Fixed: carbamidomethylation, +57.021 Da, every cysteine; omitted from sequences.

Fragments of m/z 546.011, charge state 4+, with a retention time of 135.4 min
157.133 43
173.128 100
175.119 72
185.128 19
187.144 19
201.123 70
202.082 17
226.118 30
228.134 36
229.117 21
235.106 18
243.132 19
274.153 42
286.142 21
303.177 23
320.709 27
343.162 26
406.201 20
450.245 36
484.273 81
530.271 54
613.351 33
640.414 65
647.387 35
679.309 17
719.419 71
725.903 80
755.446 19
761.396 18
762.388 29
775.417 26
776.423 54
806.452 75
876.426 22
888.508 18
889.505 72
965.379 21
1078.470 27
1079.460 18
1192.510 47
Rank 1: GGLDFTKDDENINSQPFQR
Estimated probability: 0.99
Modifications: none; Formula: C93H141N27O34; Explained intensity: 28%; Cleavages seen: 10 of 18; Precursor neutral mass: 2180.015 Da
Fragment annotation:
| m/z | ion |
|---|---|
| 175.119 | y1 |
| 228.134 | b3 |
| 274.153 | y4^2 |
| 286.142 | internal GLD |
| 303.177 | y2 |
| 343.162 | b4 |
| 450.245 | y3 |
| 530.271 | y4-17 |
| 762.388 | y6 |
| 876.426 | y7 |
| 1078.470 | b10 |
| 1192.510 | b11 |

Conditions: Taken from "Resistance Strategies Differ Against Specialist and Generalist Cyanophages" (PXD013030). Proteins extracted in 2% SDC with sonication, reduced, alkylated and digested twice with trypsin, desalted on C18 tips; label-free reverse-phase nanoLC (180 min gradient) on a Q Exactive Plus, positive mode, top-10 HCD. Conditions of this sample: organism: Synechococcus; treatment: cyanophage infection. Digestion was done with trypsin. Frag. method: HCD.